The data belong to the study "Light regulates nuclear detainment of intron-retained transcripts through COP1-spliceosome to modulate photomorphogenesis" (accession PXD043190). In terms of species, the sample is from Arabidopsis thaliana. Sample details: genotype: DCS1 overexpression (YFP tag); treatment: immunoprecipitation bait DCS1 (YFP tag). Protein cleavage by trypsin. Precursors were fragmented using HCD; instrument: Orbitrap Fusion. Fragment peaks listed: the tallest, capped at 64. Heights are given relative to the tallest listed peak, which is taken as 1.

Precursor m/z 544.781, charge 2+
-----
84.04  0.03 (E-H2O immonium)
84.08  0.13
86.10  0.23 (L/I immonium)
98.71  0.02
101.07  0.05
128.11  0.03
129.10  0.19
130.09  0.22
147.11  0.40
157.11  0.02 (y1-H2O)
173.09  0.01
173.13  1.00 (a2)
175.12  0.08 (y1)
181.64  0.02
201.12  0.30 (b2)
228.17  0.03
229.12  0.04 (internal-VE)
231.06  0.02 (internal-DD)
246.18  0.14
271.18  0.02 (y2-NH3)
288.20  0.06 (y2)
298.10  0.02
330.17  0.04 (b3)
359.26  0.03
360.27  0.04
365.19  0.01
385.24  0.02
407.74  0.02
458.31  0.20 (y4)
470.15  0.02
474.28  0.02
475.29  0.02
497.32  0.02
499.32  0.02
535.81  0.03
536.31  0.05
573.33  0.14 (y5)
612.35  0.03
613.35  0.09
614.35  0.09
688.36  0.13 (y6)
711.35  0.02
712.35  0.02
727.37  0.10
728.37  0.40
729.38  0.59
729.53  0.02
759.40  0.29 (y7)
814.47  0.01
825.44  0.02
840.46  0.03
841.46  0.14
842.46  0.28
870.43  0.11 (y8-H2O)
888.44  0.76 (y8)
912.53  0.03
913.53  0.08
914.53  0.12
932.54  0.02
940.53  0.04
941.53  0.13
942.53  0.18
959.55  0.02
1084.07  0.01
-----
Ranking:
1. TVEADDGIIR - 0.99
Modified residues: none
Elemental formula: C45H77N13O18
Matched intensity: 46%
Bonds covered: 7 of 9
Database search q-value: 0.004
Neutral mass: 1087.547 Da
Stretches of unproven order: T1-V2, G7-I8